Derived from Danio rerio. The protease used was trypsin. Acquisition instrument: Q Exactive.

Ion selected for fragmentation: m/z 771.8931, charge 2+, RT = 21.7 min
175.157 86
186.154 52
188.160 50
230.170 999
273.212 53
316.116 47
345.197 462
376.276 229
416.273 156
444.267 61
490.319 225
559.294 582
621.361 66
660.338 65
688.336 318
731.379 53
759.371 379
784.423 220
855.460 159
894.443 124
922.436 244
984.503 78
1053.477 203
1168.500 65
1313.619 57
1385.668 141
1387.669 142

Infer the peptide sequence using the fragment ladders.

Precursor (2+) at m/z 771.8931: neutral mass 1541.772 Da.

With water plus a proton (19.018) as the starting point, the y ladder from the C-terminus reads:
y1 376.276: +357.258 = K(+229.16)
y2 490.319: +114.043 = N
y3 621.361: +131.042 = M
y4 784.423: +163.062 = Y
y5 855.460: +71.037 = A
y6 984.503: +129.043 = E
Remainder from the last y ion to MH+: 558.28 = an unread stretch

b ions: N-terminus first, starting mass one proton (1.007):
b1 345.197: +344.190 = D with the terminal +229.16
b2 444.267: +99.070 = V
b3 559.294: +115.027 = D
b4 688.336: +129.042 = E
b5 759.371: +71.035 = A
b6 922.436: +163.065 = Y
b7 1053.477: +131.041 = M
What remains between the final b ion and the whole peptide (MH+, less water)? 471.29 = possibly K(+229.16) + N

We match the spectrum to (tmt)-DVDEAYMNK(tmt), calculated mass 1541.780 Da.

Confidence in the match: 0.99
Fragment matches:
  230.170 cleaved tag
  559.294 b3
  345.197 b1
  759.371 b5
  688.336 b4
  922.436 b6
  376.276 y1
  490.319 y2
  784.423 y4
  1053.477 b7
  855.460 y5
  416.273 a2
  894.443 a6
  984.503 y6
  621.361 y3
  660.338 a4
  444.267 b2
  731.379 a5
  316.116 int. DEA